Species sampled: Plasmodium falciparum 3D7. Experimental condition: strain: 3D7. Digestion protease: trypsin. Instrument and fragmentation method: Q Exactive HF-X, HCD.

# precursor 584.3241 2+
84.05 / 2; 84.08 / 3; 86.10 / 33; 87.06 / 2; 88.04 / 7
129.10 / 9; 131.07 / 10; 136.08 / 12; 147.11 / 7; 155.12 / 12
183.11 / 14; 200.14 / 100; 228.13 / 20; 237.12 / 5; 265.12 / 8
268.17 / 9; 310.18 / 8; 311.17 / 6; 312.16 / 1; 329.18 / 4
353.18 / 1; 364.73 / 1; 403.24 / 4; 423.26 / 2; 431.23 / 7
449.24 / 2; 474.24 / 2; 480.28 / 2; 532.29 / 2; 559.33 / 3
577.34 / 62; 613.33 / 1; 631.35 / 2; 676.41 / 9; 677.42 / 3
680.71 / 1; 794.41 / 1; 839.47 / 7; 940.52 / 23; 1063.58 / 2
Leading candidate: NITYVPGLYK
Confidence: high
Close rivals: none in contention
Modified residues: none | Chemical formula: C56H86N12O15 | Precursor mass error: +0.1 ppm | Intensity explained: 83% | Backbone bonds with an ion: 8 of 9 | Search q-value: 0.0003 | Organism: Plasmodium falciparum | Neutral mass: 1166.634 Da | Order taken from the database: N1-I2
Ion assignments: 84.08 imm. K-NH3, 86.10 imm. L/I, 87.06 a1, 129.10 y1-H2O, 136.08 imm. Y, 147.11 y1, 200.14 a2, 228.13 b2, 237.12 int. TY-CO, 265.12 int. TY, 268.17 int. PGL, 310.18 y2, 311.17 b3-H2O, 312.16 b3-NH3, 329.18 b3, 423.26 y3, 431.23 int. PGLY, 474.24 b4-H2O, 480.28 y4, 577.34 y5, 676.41 y6, 839.47 y7, 940.52 y8